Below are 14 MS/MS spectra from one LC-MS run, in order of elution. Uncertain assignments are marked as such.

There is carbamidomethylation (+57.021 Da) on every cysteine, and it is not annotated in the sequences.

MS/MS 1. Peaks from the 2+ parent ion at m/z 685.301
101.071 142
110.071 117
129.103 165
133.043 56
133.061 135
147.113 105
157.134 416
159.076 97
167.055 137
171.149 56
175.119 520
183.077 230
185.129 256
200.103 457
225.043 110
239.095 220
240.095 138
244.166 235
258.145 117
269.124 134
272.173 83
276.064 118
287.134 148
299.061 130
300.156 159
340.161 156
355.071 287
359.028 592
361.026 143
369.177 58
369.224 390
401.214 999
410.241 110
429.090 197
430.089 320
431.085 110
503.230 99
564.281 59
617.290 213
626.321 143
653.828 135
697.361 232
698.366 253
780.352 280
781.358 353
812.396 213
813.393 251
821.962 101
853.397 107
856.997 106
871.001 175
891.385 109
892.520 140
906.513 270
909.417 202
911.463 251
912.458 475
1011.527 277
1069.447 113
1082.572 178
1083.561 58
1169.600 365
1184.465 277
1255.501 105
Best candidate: LADCQYTDPER as its M+2 isotope
ID confidence: fairly high
Other possibilities: LADCQ[+0.9840]YTDPER as its M+1 isotope (very low)
The 1 Da shift has two readings: isotope or deamidation.
Modified residues: only the fixed ones
Matched intensity: 27%
Peak annotations, assuming the first:
* 101.071 = imm. Q
* 133.043 = imm. C(cam)
* 157.134 = a2
* 175.119 = y1
* 185.129 = b2
* 287.134 = y2-NH3
* 300.156 = b3
* 401.214 = y3
* 617.290 = y5
* 780.352 = y6
* 781.358 = y6 13C
* 891.385 = y7-NH3

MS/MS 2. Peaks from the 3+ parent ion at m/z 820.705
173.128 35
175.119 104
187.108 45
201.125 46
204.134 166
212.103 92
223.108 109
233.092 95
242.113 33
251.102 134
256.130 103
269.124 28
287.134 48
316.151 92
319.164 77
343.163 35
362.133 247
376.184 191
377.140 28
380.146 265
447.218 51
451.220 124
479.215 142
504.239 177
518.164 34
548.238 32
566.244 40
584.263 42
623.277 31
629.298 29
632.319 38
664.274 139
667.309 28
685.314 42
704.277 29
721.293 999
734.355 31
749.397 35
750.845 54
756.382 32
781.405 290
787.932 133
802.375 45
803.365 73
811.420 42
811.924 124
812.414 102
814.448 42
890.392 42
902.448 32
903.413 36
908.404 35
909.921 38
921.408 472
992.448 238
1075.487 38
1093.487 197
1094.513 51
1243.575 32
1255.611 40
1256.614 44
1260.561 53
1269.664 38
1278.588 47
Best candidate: YSEVSGPTSATTGQTATVGCGAGDGK as its M+1 isotope
ID confidence: high
Modified residues: only the fixed ones
Matched intensity: 75%
Peak annotations:
* 173.128 = int(TV-CO)
* 187.108 = y2-NH3
* 201.125 = int(TV)
* 204.134 = y2
* 223.108 = a2
* 233.092 = b2-H2O
* 242.113 = int(SGP)
* 251.102 = b2
* 256.130 = int(GPT)
* 269.124 = int(TGQ-H2O)
* 287.134 = int(TGQ)
* 316.151 = int(SEV)
* 319.164 = y3
* 343.163 = int(SGPT)
* 362.133 = b3-H2O
* 376.184 = y4
* 380.146 = b3
* 447.218 = y5
* 451.220 = a4
* 479.215 = b4
* 504.239 = y6
* 548.238 = b5-H2O
* 566.244 = b5
* 623.277 = b6
* 664.274 = y7
* 704.277 = y8-NH3
* 721.293 = y8
* 803.365 = b8-H2O
* 890.392 = b9-H2O
* 903.413 = y10-H2O
* 908.404 = b9
* 909.921 = y20-H2O++
* 921.408 = y10
* 992.448 = y11
* 1075.487 = y12-H2O
* 1093.487 = y12
* 1260.561 = y14-H2O
* 1278.588 = y14

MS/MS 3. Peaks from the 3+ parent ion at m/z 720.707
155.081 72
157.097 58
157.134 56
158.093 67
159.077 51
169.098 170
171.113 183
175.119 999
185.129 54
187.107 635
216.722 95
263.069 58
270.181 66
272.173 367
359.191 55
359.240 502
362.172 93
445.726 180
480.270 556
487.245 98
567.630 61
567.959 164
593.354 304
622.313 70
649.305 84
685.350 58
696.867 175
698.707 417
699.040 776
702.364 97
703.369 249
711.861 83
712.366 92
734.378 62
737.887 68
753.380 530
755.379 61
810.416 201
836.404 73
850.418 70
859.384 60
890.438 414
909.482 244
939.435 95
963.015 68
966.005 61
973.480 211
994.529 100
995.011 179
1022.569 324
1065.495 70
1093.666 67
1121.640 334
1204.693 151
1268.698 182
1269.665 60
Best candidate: AVEAARPDVLVM[+15.9949]HCLPAHR as its M+2 isotope
ID confidence: high
Modified residues: oxidation on M12
Matched intensity: 57%
Peak annotations:
* 158.093 = y1-NH3
* 169.098 = int(PA)
* 171.113 = b2
* 175.119 = y1
* 445.726 = y7++
* 480.270 = y4
* 593.354 = y5
* 698.707 = prec-CH4SO+++
* 699.040 = prec-CH4SO+++ 13C
* 703.369 = b13++
* 753.380 = y6
* 810.416 = b8
* 890.438 = y7
* 909.482 = b9
* 973.480 = y8-CH4SO
* 1022.569 = b10
* 1121.640 = b11

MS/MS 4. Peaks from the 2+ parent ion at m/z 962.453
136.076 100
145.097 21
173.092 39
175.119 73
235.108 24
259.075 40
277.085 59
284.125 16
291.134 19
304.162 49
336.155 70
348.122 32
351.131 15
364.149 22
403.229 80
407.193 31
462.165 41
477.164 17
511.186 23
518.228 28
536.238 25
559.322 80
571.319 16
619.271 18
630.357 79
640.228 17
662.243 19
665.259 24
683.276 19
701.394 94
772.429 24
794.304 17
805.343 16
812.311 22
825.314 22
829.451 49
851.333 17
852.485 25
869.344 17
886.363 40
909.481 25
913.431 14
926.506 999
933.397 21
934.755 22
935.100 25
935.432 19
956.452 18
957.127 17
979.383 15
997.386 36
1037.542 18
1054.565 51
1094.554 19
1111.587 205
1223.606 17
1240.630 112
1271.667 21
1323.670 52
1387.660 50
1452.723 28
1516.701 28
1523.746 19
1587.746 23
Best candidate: TAYAEM[+15.9949]EGQPGAAAGVVER as its M+1 isotope
ID confidence: high
Modified residues: oxidation on M6
Matched intensity: 89%
Peak annotations:
* 136.076 = imm. Y
* 145.097 = a2
* 173.092 = b2
* 175.119 = y1
* 235.108 = int(AY)
* 259.075 = int(EM[+15.9949]-H2O)
* 277.085 = int(EM[+15.9949])
* 304.162 = y2
* 336.155 = b3
* 348.122 = int(AEM[+15.9949])
* 364.149 = int(YAE)
* 403.229 = y3
* 407.193 = b4
* 462.165 = int(M[+15.9949]EGQ)
* 477.164 = int(AEM[+15.9949]E)
* 511.186 = int(YAEM[+15.9949])
* 518.228 = b5-H2O
* 536.238 = b5
* 559.322 = y5
* 619.271 = b6-CH4SO
* 630.357 = y6
* 665.259 = b6-H2O
* 683.276 = b6
* 701.394 = y7
* 772.429 = y8
* 794.304 = b7-H2O
* 812.311 = b7
* 829.451 = y9
* 851.333 = b8-H2O
* 869.344 = b8
* 909.481 = y10-NH3
* 926.506 = y10
* 933.397 = b9-CH4SO
* 979.383 = b9-H2O
* 997.386 = b9
* 1037.542 = y11-NH3
* 1054.565 = y11
* 1094.554 = y12-NH3
* 1111.587 = y12
* 1223.606 = y13-NH3
* 1240.630 = y13
* 1323.670 = y14-CH4SO
* 1387.660 = y14
* 1516.701 = y15
* 1523.746 = y16-CH4SO
* 1587.746 = y16

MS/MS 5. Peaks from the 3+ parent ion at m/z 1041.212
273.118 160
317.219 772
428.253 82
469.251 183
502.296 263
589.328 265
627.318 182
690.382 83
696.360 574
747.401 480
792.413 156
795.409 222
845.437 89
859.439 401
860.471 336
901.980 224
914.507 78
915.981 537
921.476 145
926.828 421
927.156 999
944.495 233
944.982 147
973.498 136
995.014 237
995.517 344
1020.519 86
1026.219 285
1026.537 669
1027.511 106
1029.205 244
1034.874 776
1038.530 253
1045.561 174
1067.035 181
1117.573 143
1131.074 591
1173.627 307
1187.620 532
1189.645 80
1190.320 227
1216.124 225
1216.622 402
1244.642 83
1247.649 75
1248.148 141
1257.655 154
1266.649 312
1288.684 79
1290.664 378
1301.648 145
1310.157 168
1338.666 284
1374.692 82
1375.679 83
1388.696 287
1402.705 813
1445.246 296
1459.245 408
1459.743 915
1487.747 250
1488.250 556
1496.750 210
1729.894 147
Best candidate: GGLDRQPGRPGAAGTPTQLGTSGQLGTSGQLGK as its M+1 isotope
ID confidence: high
Modified residues: none
Matched intensity: 70%
Peak annotations:
* 273.118 = int(SGQ)
* 317.219 = y3
* 428.253 = y4-NH3
* 469.251 = b9++
* 502.296 = y5
* 589.328 = y6
* 627.318 = b6
* 690.382 = y7
* 696.360 = b15++
* 747.401 = y8
* 795.409 = b17++
* 859.439 = b18++
* 860.471 = y9
* 915.981 = b19++
* 944.495 = b20++
* 995.014 = b21++
* 995.517 = b21++ 13C
* 1034.874 = prec-H2O+++
* 1038.530 = b22++
* 1045.561 = y11
* 1067.035 = b23++
* 1131.074 = b24++
* 1187.620 = b25++
* 1216.124 = b26++
* 1216.622 = b13-NH3
* 1247.649 = y27++
* 1248.148 = y27++ 13C
* 1257.655 = b27-H2O++
* 1266.649 = b27++
* 1290.664 = b14
* 1301.648 = b28-NH3++
* 1310.157 = b28++
* 1338.666 = b29++
* 1374.692 = b15-NH3
* 1402.705 = b30++
* 1459.245 = b31++
* 1459.743 = b31++ 13C
* 1487.747 = b32++
* 1488.250 = b32++ 13C
* 1729.894 = y18

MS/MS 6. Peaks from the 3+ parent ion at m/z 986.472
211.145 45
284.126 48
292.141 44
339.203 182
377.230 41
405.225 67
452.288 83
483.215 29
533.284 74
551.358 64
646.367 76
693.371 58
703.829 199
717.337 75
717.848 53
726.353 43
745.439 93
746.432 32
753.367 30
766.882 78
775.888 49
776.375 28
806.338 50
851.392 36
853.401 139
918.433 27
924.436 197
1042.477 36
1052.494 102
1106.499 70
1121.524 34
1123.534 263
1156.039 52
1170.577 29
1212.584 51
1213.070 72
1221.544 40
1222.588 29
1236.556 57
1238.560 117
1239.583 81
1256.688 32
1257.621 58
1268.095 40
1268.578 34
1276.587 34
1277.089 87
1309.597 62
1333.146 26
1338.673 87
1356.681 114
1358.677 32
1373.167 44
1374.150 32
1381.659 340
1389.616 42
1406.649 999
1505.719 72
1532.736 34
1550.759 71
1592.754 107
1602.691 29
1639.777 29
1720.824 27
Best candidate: GHPIQIVSCEDKSVPADAQACGNTFVR as its M+1 isotope
ID confidence: high
Modified residues: only the fixed ones
Matched intensity: 82%
Peak annotations:
* 211.145 = int(PI)
* 284.126 = int(PAD)
* 292.141 = b3
* 339.203 = int(PIQ)
* 377.230 = a4
* 405.225 = b4
* 452.288 = int(PIQI)
* 533.284 = b5
* 551.358 = int(PIQIV)
* 646.367 = b6
* 693.371 = y6
* 703.829 = y13++
* 717.848 = b13-NH3++
* 726.353 = b13++
* 745.439 = b7
* 753.367 = y14++
* 766.882 = b14-H2O++
* 775.888 = b14++
* 853.401 = y7
* 918.433 = y17++
* 924.436 = y8
* 1052.494 = y9
* 1106.499 = y20++
* 1123.534 = y10
* 1156.039 = y21++
* 1212.584 = y22++
* 1221.544 = y11-NH3
* 1236.556 = b11
* 1238.560 = y11
* 1268.095 = y23-NH3++
* 1268.578 = b24++
* 1276.587 = y23++
* 1277.089 = y23++ 13C
* 1309.597 = y12
* 1333.146 = y24++
* 1373.167 = y25-NH3++
* 1381.659 = y25++
* 1389.616 = y13-NH3
* 1406.649 = y13
* 1505.719 = y14
* 1532.736 = b14-H2O
* 1550.759 = b14
* 1592.754 = y15

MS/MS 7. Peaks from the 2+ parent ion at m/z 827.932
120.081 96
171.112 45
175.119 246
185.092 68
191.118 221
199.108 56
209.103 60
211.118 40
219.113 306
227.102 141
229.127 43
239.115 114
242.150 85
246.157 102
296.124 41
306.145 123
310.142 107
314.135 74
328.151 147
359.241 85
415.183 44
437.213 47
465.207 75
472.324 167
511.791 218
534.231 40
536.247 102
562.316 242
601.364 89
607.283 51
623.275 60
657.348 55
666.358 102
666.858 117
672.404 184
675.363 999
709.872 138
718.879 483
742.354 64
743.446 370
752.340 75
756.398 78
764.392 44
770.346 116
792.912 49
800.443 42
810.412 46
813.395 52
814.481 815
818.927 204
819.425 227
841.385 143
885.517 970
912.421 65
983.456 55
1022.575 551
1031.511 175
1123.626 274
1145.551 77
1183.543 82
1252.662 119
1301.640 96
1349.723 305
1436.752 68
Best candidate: AFSPETHAAAAEIIAR
ID confidence: high
Modified residues: none
Matched intensity: 91%
Termini: one end was not made by the enzyme
Peak annotations:
* 120.081 = imm. F
* 175.119 = y1
* 185.092 = int(SP)
* 191.118 = a2
* 199.108 = int(PE-CO)
* 209.103 = int(HA)
* 211.118 = int(TH-CO)
* 219.113 = b2
* 227.102 = int(PE)
* 229.127 = y2-NH3
* 239.115 = int(TH)
* 246.157 = y2
* 296.124 = int(SPE-H2O)
* 306.145 = b3
* 310.142 = int(PET-H2O)
* 314.135 = int(SPE)
* 328.151 = int(PET)
* 359.241 = y3
* 415.183 = int(SPET)
* 465.207 = int(PETH)
* 472.324 = y4
* 511.791 = y10++
* 536.247 = int(PETHA)
* 562.316 = y11++
* 601.364 = y5
* 607.283 = int(PETHAA)
* 666.358 = y13-H2O++
* 666.858 = y13-H2O++ 13C
* 672.404 = y6
* 675.363 = y13++
* 709.872 = y14-H2O++
* 718.879 = y14++
* 742.354 = a7
* 743.446 = y7
* 752.340 = b7-H2O
* 770.346 = b7
* 813.395 = a8
* 814.481 = y8
* 818.927 = prec-H2O++
* 819.425 = prec-NH3++
* 841.385 = b8
* 885.517 = y9
* 912.421 = b9
* 983.456 = b10
* 1022.575 = y10
* 1123.626 = y11
* 1183.543 = b12
* 1252.662 = y12
* 1349.723 = y13
* 1436.752 = y14

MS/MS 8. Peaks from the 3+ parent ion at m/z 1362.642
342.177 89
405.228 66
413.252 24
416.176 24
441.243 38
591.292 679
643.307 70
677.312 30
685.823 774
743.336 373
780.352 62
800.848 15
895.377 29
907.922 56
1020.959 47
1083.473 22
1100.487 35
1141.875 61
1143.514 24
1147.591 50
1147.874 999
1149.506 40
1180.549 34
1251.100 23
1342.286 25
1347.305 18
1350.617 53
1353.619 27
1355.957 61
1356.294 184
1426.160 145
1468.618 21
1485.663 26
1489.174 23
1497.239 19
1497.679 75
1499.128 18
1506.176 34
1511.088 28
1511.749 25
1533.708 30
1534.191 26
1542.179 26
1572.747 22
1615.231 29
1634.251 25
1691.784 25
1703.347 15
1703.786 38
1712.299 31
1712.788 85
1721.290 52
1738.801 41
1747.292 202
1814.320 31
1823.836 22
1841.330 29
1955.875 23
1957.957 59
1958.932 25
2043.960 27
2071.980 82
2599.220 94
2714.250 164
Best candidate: VQNVSDPVYAPNSYGGPAARPELTDDGGRWHADGEMVR as its M+2 isotope
ID confidence: fairly high
Modified residues: none
Matched intensity: 61%
Peak annotations:
* 342.177 = b3
* 405.228 = y3
* 413.252 = a4
* 416.176 = int(NVSD)
* 441.243 = b4
* 591.292 = y5
* 643.307 = b6
* 677.312 = y12-NH3++
* 685.823 = y12++
* 743.336 = y13++
* 800.848 = y14++
* 907.922 = y16++
* 1020.959 = y18++
* 1083.473 = y9-NH3
* 1100.487 = y9
* 1353.619 = b13-H2O
* 1355.957 = prec-H2O+++
* 1356.294 = prec-NH3+++
* 1468.618 = y13-NH3
* 1485.663 = y13
* 1497.679 = y28-NH3++
* 1506.176 = y28++
* 1712.299 = y32-H2O++
* 1712.788 = y32-NH3++
* 1721.290 = y32++
* 1738.801 = b33-NH3++
* 1747.292 = b33++
* 2043.960 = b20
* 2599.220 = b25
* 2714.250 = b26

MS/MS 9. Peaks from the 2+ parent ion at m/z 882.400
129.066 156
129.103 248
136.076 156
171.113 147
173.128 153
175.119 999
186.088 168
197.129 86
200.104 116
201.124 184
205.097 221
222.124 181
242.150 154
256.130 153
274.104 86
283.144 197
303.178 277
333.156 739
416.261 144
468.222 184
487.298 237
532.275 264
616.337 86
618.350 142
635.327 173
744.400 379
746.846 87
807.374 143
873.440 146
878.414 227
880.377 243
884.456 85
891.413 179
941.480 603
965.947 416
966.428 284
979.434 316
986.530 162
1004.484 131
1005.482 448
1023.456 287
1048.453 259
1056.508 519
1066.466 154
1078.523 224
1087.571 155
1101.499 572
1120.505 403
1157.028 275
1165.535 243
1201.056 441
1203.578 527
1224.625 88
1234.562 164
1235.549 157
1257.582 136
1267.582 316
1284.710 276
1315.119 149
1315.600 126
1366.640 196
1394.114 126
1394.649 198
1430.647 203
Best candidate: FGQYFDGGM[+15.9949]GAEALQR as its M+1 isotope
ID confidence: high
Modified residues: oxidation on M9
Matched intensity: 42%
Peak annotations:
* 136.076 = imm. Y
* 175.119 = y1
* 205.097 = b2
* 303.178 = y2
* 333.156 = b3
* 416.261 = y3
* 487.298 = y4
* 616.337 = y5
* 744.400 = y7
* 884.456 = y9-CH4SO
* 941.480 = y10-CH4SO
* 1005.482 = y10
* 1056.508 = y11-CH4SO
* 1120.505 = y11
* 1203.578 = y12-CH4SO
* 1267.582 = y12
* 1366.640 = y13-CH4SO
* 1430.647 = y13

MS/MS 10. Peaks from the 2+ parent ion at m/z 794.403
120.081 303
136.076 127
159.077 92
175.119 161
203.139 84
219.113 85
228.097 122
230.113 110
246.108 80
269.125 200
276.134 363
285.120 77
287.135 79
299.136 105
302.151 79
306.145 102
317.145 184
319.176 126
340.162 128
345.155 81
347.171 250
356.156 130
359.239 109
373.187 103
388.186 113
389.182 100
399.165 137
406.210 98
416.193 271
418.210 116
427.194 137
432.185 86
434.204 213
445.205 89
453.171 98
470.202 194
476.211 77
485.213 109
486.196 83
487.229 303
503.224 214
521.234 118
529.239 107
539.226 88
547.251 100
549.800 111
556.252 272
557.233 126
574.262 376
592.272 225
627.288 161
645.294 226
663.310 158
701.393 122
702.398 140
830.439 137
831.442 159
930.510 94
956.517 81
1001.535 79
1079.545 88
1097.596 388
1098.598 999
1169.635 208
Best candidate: GGSSEAPAVEGIGDLAR as its M+2 isotope
ID confidence: medium
Peak annotations:
* 175.119 = y1
* 359.239 = y3
* 701.393 = y7
* 702.398 = y7 13C
* 830.439 = y8
* 831.442 = y8 13C
* 1097.596 = y11
* 1098.598 = y11 13C

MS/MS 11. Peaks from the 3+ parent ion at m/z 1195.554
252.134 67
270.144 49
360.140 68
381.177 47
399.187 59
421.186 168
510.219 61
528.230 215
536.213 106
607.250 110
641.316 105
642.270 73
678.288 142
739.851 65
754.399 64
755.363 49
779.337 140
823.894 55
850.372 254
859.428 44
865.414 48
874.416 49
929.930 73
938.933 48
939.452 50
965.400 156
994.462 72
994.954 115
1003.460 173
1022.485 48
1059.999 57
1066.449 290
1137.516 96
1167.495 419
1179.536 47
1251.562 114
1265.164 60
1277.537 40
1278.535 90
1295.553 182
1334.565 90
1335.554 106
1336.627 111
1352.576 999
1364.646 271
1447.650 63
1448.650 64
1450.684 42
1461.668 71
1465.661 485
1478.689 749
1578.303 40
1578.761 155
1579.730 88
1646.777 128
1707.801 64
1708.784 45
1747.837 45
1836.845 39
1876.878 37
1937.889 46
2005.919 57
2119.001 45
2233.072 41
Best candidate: LGESATGSRYDNINPATEEILGQTTDATAADMDR as its M+1 isotope
ID confidence: high
Modified residues: none
Matched intensity: 90%
Peak annotations:
* 252.134 = int(PAT-H2O)
* 270.144 = int(PAT)
* 360.140 = int(TEE)
* 399.187 = int(PATE)
* 421.186 = y3
* 528.230 = int(PATEE)
* 536.213 = y4
* 607.250 = y5
* 641.316 = int(PATEEI)
* 678.288 = y6
* 739.851 = b14++
* 779.337 = y7
* 823.894 = b16++
* 850.372 = y8
* 859.428 = b9
* 865.414 = b17-H2O++
* 874.416 = b17++
* 929.930 = b18-H2O++
* 938.933 = b18++
* 965.400 = y9
* 994.462 = b19-H2O++
* 994.954 = b19-NH3++
* 1003.460 = b19++
* 1022.485 = b10
* 1059.999 = b20++
* 1066.449 = y10
* 1137.516 = b11
* 1167.495 = y11
* 1251.562 = b12
* 1277.537 = y12-H2O
* 1278.535 = y12-NH3
* 1295.553 = y12
* 1334.565 = y13-H2O
* 1335.554 = y13-NH3
* 1352.576 = y13
* 1364.646 = b13
* 1447.650 = y14-H2O
* 1448.650 = y14-H2O 13C
* 1461.668 = b14-NH3
* 1465.661 = y14
* 1478.689 = b14
* 1578.761 = y15
* 1646.777 = b16
* 1707.801 = y16
* 1747.837 = b17
* 1836.845 = y17
* 1876.878 = b18
* 1937.889 = y18
* 2005.919 = b19
* 2119.001 = b20

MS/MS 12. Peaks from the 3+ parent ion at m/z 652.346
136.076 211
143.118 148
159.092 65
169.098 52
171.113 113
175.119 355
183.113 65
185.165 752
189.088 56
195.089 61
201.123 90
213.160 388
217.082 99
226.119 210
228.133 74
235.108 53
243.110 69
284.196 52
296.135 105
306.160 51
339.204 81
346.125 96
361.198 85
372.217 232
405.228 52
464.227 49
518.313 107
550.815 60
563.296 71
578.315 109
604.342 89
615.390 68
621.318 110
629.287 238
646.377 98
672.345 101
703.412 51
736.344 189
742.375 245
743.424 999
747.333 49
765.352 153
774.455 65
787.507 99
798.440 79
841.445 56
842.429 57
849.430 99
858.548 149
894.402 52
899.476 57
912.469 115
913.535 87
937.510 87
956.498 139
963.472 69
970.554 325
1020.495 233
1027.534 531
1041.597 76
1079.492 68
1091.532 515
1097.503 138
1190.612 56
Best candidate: GHTPAVSDFAGGLPQIVMR as its M+2 isotope
ID confidence: fairly high
Modified residues: none
Matched intensity: 33%
Peak annotations:
* 175.119 = y1
* 195.089 = b2
* 228.133 = int(GGL)
* 296.135 = b3
* 306.160 = y2
* 339.204 = int(LPQ)
* 372.217 = y6++
* 405.228 = y3
* 464.227 = b5
* 518.313 = y4
* 563.296 = b6
* 646.377 = y5
* 743.424 = y6
* 765.352 = b8
* 913.535 = y8
* 970.554 = y9
* 1041.597 = y10
* 1079.492 = b12-H2O
* 1097.503 = b12

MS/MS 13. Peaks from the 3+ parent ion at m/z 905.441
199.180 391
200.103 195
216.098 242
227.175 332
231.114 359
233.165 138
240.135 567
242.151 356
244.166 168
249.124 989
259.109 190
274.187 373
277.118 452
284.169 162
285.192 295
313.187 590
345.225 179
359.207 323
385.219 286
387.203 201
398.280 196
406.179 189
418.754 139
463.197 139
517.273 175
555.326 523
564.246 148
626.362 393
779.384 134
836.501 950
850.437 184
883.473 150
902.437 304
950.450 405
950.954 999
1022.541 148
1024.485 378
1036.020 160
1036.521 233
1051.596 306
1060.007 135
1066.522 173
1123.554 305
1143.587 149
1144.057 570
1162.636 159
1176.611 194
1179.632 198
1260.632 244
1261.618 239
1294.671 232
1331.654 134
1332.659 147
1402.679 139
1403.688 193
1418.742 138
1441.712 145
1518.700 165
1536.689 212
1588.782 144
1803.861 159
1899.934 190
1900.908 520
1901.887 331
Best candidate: EFFGTSQLSQFM[+15.9949]DQTNPLAGLTHK as its M+1 isotope
ID confidence: high
Modified residues: oxidation on M12
Matched intensity: 37%
Peak annotations:
* 242.151 = int(LAG)
* 249.124 = a2
* 259.109 = b2-H2O
* 277.118 = b2
* 284.169 = y2
* 385.219 = y3
* 406.179 = b3-H2O
* 418.754 = y8++
* 463.197 = b4-H2O
* 555.326 = y5
* 564.246 = b5-H2O
* 626.362 = y6
* 836.501 = y8
* 902.437 = y16++
* 1051.596 = y10
* 1066.522 = y19++
* 1162.636 = y11-NH3
* 1294.671 = y12
* 1441.712 = y13
* 1588.782 = y14
* 1803.861 = y16
* 1899.934 = y17-NH3

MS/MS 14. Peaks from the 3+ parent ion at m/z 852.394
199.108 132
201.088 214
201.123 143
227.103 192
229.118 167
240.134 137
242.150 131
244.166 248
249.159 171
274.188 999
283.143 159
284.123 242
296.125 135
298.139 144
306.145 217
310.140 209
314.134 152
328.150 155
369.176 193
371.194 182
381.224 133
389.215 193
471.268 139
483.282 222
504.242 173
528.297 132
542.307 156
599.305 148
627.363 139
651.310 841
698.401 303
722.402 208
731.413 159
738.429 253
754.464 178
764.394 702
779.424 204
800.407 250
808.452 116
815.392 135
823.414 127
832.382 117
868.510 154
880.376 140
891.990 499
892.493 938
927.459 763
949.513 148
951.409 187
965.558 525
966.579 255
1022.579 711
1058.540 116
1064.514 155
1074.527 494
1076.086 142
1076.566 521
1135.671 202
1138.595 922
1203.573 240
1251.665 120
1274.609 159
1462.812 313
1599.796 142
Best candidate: GTGIADTAYFGPEAEFYIFDDVR as its M+1 isotope
ID confidence: fairly high
Modified residues: none
Matched intensity: 30%
Peak annotations:
* 242.150 = int(GIA)
* 274.188 = y2
* 284.123 = int(GPE)
* 298.139 = int(PEA)
* 389.215 = y3
* 504.242 = y4
* 651.310 = y5
* 764.394 = y6
* 832.382 = b9-H2O
* 927.459 = y7
* 1074.527 = y8
* 1203.573 = y9
* 1274.609 = y10

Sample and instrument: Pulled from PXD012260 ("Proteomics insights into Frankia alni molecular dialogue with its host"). Species: Frankia alni ACN14a. Proteins briefly run into SDS-PAGE, excised as a single band, trypsin-digested; peptides analysed by nanoLC-MS/MS on a Q Exactive HF. Recorded for this sample: strain: ACN14a. Proteolytic enzyme: trypsin.